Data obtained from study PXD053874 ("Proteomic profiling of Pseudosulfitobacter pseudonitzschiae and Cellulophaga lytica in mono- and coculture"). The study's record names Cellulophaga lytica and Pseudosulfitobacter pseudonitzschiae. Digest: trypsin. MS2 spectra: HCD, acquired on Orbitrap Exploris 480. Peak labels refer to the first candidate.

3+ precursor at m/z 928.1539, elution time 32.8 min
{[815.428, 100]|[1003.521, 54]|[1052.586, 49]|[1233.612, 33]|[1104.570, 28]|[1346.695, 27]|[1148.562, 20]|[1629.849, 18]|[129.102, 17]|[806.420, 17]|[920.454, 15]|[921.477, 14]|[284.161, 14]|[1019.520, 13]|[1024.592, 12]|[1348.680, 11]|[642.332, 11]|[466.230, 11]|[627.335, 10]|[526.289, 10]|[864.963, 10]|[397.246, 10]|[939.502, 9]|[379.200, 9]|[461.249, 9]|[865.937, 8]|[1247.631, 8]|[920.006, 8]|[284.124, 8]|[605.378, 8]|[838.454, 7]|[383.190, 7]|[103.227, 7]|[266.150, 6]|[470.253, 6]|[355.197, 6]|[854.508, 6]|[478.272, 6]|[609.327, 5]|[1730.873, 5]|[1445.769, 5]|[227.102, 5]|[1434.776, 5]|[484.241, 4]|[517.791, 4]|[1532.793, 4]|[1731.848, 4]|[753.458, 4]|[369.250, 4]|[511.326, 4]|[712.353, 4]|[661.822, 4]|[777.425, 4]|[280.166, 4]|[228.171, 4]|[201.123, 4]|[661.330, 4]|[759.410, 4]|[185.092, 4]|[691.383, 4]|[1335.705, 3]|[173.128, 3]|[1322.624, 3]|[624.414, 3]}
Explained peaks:
379.20	y3 +TMK
478.27	y4 +V
691.38	y6 +NV
920.45	y8 +ND
1019.52	y9 +V
1148.56	y10 +E
1247.63	y11 +V
1348.68	y12 +T
1730.87	y16
865.94	y16^2
642.33	b6
838.45	b8 +PV
939.50	b9 +T
470.25	b9^2
1052.59	b10 +I
1335.71	b13 +PEG
1434.78	b14 +V
129.10	y1-18
280.17	y5-18^2
517.79	b10-18^2
759.41	b15-18^2
1024.59	a10
284.12	PEG internal
484.24	PEGVT internal
Possible sequences:
  SRIGNNPVTIPEGVTVEVNDNVVTMK - very strong, 99%
Explained intensity: 33%; Bonds covered: 13 of 25; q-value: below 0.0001; Neutral mass: 2781.440 Da
Probably mixed in: KVPSVIETPEGDFIGIR, 2+, precursor 929.01. Ions: b2 228.17, b5 511.33, y5 605.38, y7 777.43, y9 1003.52, y10 1104.57, y11 1233.61, y12 1346.70, y13 1445.77, y14 1532.79, y15 1629.85